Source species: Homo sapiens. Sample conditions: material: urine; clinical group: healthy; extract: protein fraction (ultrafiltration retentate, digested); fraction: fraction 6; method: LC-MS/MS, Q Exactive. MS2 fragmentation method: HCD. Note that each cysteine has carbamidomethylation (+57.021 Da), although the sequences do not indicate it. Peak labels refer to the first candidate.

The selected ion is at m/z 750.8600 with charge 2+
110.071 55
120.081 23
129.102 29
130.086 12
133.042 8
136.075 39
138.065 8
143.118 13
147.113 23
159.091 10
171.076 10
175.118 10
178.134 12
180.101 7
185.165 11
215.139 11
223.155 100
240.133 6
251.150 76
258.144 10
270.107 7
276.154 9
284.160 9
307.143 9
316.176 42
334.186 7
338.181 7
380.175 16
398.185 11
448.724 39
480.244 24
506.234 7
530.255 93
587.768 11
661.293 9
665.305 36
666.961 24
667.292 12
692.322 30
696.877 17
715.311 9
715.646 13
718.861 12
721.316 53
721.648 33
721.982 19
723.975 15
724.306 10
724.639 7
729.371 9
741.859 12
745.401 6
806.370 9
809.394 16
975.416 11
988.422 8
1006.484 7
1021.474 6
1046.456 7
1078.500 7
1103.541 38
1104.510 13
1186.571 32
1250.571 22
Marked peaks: 223.155 (a2) | 251.150 (b2) | 110.071 (Imm-H) | 1103.541 (y10) | 1186.571 (y11-CH4SO) | 692.322 (y6) | 129.102 (y1-H2O) | 480.244 (y4) | 120.081 (Imm-F) | 147.113 (y1) | 1250.571 (y11) | 809.394 (b7) | 380.175 (b3-H2O) | 741.859 (p-H2O²⁺) | 130.086 (y1-NH3) | 718.861 (p-CH4SO²⁺) | 398.185 (b3) | 258.144 (y2-H2O) | 806.370 (y7) | 276.154 (y2) | 334.186 (b3-CH4SO) | 1078.500 (b10) | 1006.484 (y9) | 270.107 (internal PDG) | 745.401 (b7-CH4SO) | 1021.474 (b9)
First choice: HIM[Oxidation]PSLNPDGFEK, almost certain, 99%
Formula: C66H101N17O21S | Theoretical neutral mass: 1499.7079 Da | Bond coverage: 9 of 12 | Taxon: Homo sapiens | Neutral mass: 1499.705 Da | Order not fixed by the main ion series: H1-I2, S5-L6, P8-D9